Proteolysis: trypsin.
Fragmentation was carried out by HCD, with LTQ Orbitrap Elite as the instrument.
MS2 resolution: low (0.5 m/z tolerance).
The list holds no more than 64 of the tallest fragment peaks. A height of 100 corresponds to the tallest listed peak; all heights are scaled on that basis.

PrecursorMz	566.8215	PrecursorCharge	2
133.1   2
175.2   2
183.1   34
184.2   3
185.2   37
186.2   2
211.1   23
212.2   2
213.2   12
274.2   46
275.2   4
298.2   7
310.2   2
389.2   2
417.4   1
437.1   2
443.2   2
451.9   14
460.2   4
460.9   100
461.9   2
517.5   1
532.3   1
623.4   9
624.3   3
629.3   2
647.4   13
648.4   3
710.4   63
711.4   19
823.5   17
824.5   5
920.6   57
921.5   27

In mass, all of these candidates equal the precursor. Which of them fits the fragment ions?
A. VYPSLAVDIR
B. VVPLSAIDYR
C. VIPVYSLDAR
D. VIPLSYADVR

It's D: VIPLSYADVR.

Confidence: 0.99
Matched peaks:
ion	m/z
y1	175.2
a2	185.2
b2	213.2
y2	274.2
y3	389.2
y8-H2O++	451.9
y4	460.2
y8++	460.9
y5	623.4
y5 isotope	624.3
y6	710.4
y6 isotope	711.4
y7	823.5
y7 isotope	824.5
y8	920.6
y8 isotope	921.5